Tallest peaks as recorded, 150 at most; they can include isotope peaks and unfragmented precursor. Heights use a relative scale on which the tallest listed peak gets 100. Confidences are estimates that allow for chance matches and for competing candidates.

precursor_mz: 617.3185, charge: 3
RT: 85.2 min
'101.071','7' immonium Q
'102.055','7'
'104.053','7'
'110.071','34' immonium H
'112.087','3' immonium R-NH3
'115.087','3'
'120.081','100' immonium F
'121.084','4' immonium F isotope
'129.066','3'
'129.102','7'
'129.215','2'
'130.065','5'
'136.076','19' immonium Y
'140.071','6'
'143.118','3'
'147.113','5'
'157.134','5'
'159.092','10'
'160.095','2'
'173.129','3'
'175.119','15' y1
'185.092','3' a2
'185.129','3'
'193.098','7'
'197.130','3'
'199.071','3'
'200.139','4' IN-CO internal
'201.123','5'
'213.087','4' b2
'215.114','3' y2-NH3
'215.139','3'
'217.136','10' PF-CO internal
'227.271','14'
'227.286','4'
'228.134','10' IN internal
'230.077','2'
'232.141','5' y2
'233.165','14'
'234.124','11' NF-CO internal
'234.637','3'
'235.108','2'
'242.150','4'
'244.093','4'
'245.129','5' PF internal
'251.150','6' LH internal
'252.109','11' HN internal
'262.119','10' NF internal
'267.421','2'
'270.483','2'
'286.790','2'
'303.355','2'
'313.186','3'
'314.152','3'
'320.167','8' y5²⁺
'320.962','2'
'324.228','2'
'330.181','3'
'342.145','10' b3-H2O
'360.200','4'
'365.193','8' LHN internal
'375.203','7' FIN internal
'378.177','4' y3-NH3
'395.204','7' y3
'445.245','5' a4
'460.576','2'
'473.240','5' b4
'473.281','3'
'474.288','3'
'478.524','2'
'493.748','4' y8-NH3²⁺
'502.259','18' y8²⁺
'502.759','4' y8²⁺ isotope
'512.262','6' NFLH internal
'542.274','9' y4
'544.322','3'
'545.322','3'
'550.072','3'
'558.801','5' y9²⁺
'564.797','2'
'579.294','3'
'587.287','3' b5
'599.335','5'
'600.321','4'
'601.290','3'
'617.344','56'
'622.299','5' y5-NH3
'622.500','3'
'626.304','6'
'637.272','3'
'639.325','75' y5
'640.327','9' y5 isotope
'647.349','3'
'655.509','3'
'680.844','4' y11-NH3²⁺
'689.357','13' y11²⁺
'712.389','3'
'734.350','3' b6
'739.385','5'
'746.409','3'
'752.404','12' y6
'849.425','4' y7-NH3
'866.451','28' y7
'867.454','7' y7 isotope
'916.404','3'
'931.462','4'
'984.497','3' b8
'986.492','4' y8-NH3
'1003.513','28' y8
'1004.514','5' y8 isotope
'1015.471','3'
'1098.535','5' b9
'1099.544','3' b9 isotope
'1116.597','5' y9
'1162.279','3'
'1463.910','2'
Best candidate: (-17.03)-QTFINFLHNLPFYGR
Match confidence: confident, 99%
Modified residues: cyclisation to pyroglutamate on the N-terminus
Elemental formula: C90H124N22O21
Calculated monoisotopic mass: 1848.9311 Da
Bonds covered: 12 of 14
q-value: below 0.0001

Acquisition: Digestion: trypsin. Precursor fragmentation: HCD.